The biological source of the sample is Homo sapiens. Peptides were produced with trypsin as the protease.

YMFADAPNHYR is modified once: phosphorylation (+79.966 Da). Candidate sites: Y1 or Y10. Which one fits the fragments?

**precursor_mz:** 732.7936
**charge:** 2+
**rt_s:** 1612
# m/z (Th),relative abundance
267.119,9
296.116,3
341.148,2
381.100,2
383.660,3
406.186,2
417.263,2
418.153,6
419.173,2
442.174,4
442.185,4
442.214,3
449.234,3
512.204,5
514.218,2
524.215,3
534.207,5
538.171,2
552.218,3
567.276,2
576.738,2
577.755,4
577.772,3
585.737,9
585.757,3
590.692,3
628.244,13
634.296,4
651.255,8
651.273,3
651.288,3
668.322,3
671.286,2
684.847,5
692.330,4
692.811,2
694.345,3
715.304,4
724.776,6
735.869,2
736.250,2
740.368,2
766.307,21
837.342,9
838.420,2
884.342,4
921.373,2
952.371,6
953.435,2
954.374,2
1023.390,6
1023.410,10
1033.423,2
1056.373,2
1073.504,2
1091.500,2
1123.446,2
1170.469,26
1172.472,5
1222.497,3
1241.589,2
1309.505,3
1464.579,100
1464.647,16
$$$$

When tested against b5+ at 628.244, y5+ at 766.307 and y9+ at 1170.469, the placement at Y10 holds and the placement at Y1 does not. The site is Y10: YMFADAPNHY[+79.9663]R.

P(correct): 0.99
Assignments: y2+ 418.153 | y5+ 766.307 | y5++ 383.660 | y6+ 837.342 | y6++ 419.173 | y7+ 952.371 | y8+ 1023.410 | y8++ 512.204 | y9+ 1170.469 | y9++ 585.737 | y10++ 651.255 | b3+ 442.185 | b5+ 628.244 | b9++ 524.215 | y3-NH3+ 538.171 | y9-H2O++ 576.738 | a2+ 267.119 | precursor+ 1464.579